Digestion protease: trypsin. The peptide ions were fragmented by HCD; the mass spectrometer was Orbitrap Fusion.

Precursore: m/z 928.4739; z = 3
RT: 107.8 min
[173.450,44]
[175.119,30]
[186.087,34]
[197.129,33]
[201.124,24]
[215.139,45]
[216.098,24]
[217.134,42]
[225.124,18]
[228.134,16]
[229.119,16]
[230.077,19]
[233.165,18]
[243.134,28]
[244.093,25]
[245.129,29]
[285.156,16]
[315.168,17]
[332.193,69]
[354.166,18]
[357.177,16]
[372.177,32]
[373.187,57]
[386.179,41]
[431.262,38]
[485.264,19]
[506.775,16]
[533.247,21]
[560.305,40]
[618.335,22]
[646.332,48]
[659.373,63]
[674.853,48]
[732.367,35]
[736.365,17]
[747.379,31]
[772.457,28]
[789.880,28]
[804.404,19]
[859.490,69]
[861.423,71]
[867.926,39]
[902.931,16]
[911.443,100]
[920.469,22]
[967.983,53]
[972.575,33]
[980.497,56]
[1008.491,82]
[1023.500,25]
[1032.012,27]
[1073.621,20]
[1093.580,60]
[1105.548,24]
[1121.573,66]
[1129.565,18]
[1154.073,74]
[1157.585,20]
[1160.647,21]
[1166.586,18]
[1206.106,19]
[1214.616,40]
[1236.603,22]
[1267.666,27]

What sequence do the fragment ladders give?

At charge 3+, a precursor m/z of 928.4739 gives a neutral mass of 2782.400 Da.

y ladder (C-terminus first), start = water + proton (19.018):
y ion 332.193: +313.175 = an unresolved gap
y ion 431.262: +99.069 = V
y ion 560.305: +129.043 = E
y ion 659.373: +99.068 = V
y ion 772.457: +113.084 = L/I
y ion 859.490: +87.033 = S
y ion 972.575: +113.085 = L/I
y ion 1073.621: +101.046 = T
y ion 1160.647: +87.026 = S
From the final y ion to the whole peptide (MH+): 1622.76 = an unresolved gap

b ladder, read from the N-terminal end, beginning with a proton (1.007):
b ion 386.179: +385.172 = an unresolved gap
b ion 533.247: +147.068 = F
b ion 646.332: +113.085 = L/I
b ion 747.379: +101.047 = T
b ion 804.404: +57.025 = G
b ion 861.423: +57.019 = G
b ion 1008.491: +147.068 = F
b ion 1121.573: +113.082 = L/I
b ion 1236.603: +115.030 = D

b 1236.603 plus y 1160.647 differs from the neutral mass plus two protons by 387.16 = an unresolved gap

These singly charged ions give only part of the sequence: [385.172 Da]FLTGGFLD[387.16 Da]STLSLVEV[313.175 Da]. Leu and Ile weigh the same, so both are written L.

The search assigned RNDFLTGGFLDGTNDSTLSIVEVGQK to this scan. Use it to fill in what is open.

- RND: calculated 385.171, observed 385.172
- GTND: calculated 387.139, observed 387.16
- GQK: calculated 313.175, observed 313.175
Total: 2782.377 Da calculated, 2782.400 Da from the precursor.

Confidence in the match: probable, 90%
Ions assigned: 216.098 -> TGG internal | 285.156 -> VGQ internal | 315.168 -> y3-NH3 | 332.193 -> y3 | 386.179 -> b3 | 431.262 -> y4 | 533.247 -> b4 | 560.305 -> y5 | 618.335 -> a5 | 646.332 -> b5 | 659.373 -> y6 | 747.379 -> b6 | 772.457 -> y7 | 804.404 -> b7 | 859.490 -> y8 | 861.423 -> b8 | 972.575 -> y9 | 980.497 -> a9 | 1008.491 -> b9 | 1073.621 -> y10 | 1093.580 -> a10 | 1121.573 -> b10 | 1160.647 -> y11 | 1236.603 -> b11